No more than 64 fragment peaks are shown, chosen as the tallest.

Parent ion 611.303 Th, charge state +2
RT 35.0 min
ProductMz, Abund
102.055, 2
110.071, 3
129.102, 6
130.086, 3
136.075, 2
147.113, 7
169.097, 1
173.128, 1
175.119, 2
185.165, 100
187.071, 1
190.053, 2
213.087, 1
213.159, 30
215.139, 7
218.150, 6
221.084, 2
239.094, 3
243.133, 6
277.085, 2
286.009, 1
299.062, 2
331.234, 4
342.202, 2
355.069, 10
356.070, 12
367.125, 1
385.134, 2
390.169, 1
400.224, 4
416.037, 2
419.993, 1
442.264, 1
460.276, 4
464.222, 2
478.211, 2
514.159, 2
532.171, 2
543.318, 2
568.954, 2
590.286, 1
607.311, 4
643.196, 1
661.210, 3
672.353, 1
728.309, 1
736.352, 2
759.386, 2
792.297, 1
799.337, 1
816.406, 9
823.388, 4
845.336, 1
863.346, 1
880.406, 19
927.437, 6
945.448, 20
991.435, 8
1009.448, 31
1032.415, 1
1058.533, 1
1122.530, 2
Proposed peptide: VIEGSEM(ox)ELAK
P(correct): 99%
Modifications: oxidation on M7
Molecular formula: C51H88N12O20S
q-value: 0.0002
Observed mass: 1220.591 Da
Order taken from the database: none
Peak annotations: {"185.165": "a(2)", "1009.448": "y(9)", "213.159": "b(2)", "945.448": "y(9)-CH4SO", "880.406": "y(8)", "816.406": "y(8)-CH4SO", "991.435": "y(9)-H2O", "215.139": "int(IE-CO)", "147.113": "y(1)", "218.150": "y(2)", "243.133": "int(IE)", "129.102": "y(1)-H2O", "823.388": "y(7)", "460.276": "y(4)", "607.311": "y(5)", "331.234": "y(3)", "130.086": "y(1)-NH3", "277.085": "int(EM(ox))", "102.055": "immonium E", "342.202": "b(3)", "759.386": "y(7)-CH4SO", "736.352": "y(6)", "1122.530": "y(10)", "1058.533": "y(10)-CH4SO", "390.169": "int(M(ox)EL)", "187.071": "int(EG)", "590.286": "y(5)-NH3", "442.264": "y(4)-H2O", "672.353": "y(6)-CH4SO"}

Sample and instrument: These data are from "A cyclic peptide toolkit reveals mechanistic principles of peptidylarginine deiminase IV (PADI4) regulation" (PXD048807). The analysed material came from Mus musculus. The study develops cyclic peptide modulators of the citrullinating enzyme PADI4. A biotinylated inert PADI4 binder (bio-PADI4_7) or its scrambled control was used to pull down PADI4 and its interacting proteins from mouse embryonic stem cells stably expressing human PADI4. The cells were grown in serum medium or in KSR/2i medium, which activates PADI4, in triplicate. The enzyme used for digestion was trypsin. For these measurements the instrument was Q Exactive and fragmentation was done by HCD.